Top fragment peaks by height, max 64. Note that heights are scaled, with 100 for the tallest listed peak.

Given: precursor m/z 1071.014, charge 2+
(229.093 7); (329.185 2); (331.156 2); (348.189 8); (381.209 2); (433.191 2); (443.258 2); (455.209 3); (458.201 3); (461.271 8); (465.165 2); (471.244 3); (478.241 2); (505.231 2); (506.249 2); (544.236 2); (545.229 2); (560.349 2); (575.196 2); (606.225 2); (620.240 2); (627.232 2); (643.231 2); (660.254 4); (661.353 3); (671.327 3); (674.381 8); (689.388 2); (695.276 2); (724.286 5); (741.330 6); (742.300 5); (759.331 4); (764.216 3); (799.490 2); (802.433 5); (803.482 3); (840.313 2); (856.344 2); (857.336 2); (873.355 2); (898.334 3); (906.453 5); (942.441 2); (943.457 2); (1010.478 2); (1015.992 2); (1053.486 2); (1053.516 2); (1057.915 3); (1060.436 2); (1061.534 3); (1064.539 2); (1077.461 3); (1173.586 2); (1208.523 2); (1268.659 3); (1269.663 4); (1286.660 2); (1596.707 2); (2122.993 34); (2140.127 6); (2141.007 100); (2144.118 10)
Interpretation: NNTQSDVNGFFDIEVISNK, probability 99%
Calculated monoisotopic mass: 2140.0073 Da; Intensity explained: 54%; Bonds covered: 12 of 18; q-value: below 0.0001; Order not shown by the fragments: G9-F10, F11-I13, S17-K19
Ion assignments: 229.09 (b2) | 331.16 (y3-17) | 348.19 (y3) | 443.26 (y4-18) | 458.20 (b4) | 461.27 (y4) | 505.23 (int FDIE) | 545.23 (b5) | 560.35 (y5) | 643.23 (b6-17) | 660.25 (b6) | 689.39 (y6) | 741.33 (b7-18) | 742.30 (b7-17) | 759.33 (b7) | 856.34 (b8-17) | 873.36 (b8) | 906.45 (y16^2+) | 1060.44 (b10-17) | 1077.46 (b10) | 1268.66 (y11) | 2141.01 (precursor)

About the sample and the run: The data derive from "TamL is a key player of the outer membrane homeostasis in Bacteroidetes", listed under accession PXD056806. Species sampled: Flavobacterium johnsoniae. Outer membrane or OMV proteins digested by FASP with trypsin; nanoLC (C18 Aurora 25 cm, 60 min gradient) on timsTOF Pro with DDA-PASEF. Experimental condition: medium: CYE medium. Digested with trypsin. The instrument was timsTOF Pro.